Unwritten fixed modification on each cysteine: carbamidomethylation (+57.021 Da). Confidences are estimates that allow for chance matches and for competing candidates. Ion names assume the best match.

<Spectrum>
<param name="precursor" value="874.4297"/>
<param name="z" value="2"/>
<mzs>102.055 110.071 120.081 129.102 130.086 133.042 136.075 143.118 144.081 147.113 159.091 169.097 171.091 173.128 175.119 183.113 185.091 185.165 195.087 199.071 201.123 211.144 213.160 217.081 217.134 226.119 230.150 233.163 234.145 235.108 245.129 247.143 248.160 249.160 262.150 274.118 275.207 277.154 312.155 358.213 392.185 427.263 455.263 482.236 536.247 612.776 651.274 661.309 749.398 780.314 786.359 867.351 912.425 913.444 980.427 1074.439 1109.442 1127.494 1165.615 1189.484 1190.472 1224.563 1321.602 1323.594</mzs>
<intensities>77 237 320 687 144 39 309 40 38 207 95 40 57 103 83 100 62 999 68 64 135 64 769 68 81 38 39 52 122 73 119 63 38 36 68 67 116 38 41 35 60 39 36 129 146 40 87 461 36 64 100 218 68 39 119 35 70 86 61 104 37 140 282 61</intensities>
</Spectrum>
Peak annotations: 147.113 (y1 +K), 248.160 (y2 +T), 536.247 (y4 +CQ), 651.274 (y5 +D), 780.314 (y6 +E), 867.351 (y7 +S), 980.427 (y8 +L), 1127.494 (y9 +F), 1224.563 (y10 +P), 612.776 (y10^2+), 1321.602 (y11 +P), 661.309 (y11^2+), 213.160 (b2 +VI), 427.263 (b4 +VD), 129.102 (y1-H2O), 130.086 (y1-NH3), 230.150 (y2-H2O), 358.213 (y3-H2O), 185.165 (a2), 173.128 (internal LS-CO), 183.113 (internal LS-H2O), 199.071 (internal SE-H2O), 201.123 (internal LS), 217.081 (internal SE), 217.134 (internal PF-CO), 245.129 (internal PF), 312.155 (internal VDP), 455.263 (internal PPFL), 102.055 (immonium E), 120.081 (immonium F), 133.042 (immonium C(cam))
Hits:
- VIVDPPFLSEDCQTK (almost certain)
PTMs: only the fixed ones
Monoisotopic mass: 1746.8498 Da
Explained intensity: 69%
Bond coverage: 11 of 14
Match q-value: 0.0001
Protein: Protein-lysine N-methyltransferase EFM5 (EFM5, Q7S4V4)
Location: 161-175
Organism: Neurospora crassa
Neutral mass: 1746.845 Da

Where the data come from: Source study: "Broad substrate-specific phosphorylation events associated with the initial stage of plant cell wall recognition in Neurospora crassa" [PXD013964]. The sample analysed here came from Neurospora crassa. Experimental condition: strain: FGSC 2489; genotype: wild type; medium: Vogel's salts, pre-grown on 2% sucrose; treatment: glucomannodextrins; dose: 2 mM; time: 2 minute. For digestion, trypsin was used. Note that the instrument was Q Exactive.